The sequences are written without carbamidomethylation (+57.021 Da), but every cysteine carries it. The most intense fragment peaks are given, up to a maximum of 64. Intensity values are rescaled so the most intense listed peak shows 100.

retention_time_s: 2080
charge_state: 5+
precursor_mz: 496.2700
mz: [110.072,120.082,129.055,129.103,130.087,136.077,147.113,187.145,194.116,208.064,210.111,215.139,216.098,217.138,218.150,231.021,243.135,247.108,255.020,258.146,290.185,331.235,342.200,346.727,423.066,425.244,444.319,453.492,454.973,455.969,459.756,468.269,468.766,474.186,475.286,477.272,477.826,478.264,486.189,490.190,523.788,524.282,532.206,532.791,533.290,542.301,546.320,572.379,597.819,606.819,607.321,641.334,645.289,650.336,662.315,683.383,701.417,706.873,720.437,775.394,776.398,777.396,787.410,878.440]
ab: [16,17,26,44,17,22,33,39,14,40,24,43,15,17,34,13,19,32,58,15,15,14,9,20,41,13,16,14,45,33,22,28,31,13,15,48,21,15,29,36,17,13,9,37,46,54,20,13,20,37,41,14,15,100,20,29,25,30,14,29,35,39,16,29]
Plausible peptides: {"HKLEVLESQLSEGSQKHASLQK isolated at M+1": "highly likely"}
Modified residues: none | Elemental formula: C106H178N32O36 | Backbone bonds with an ion: 11 of 21 | Protein: Meiotic nuclear division protein 1 homolog (MND1, Q9BWT6) | Protein positions: 84-105 | Species: Homo sapiens | Order taken from the database: H1-L6, G13-K16, S19-Q21
Ions assigned:
immonium H: 110.072
y1-H2O: 129.103
y1-NH3: 130.087
y1: 147.113
y2-NH3: 258.146
y6(2+): 342.200
b7(2+): 425.244
b8-H2O(2+): 459.756
b8(2+): 468.766
y4: 475.286
b9-H2O(2+): 523.788
b9-NH3(2+): 524.282
b9(2+): 532.791
y10-H2O(2+): 533.290
y10(2+): 542.301
y5: 546.320
y11-H2O(2+): 597.819
y11(2+): 606.819
y11(2+) M+1: 607.321
y12-H2O(2+): 641.334
y12(2+): 650.336
y6: 683.383
y13(2+): 706.873
b6: 720.437
b21(3+): 777.396

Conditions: Organism(s): Homo sapiens. The proteins had been digested by trypsin. MS2 fragmentation method: HCD.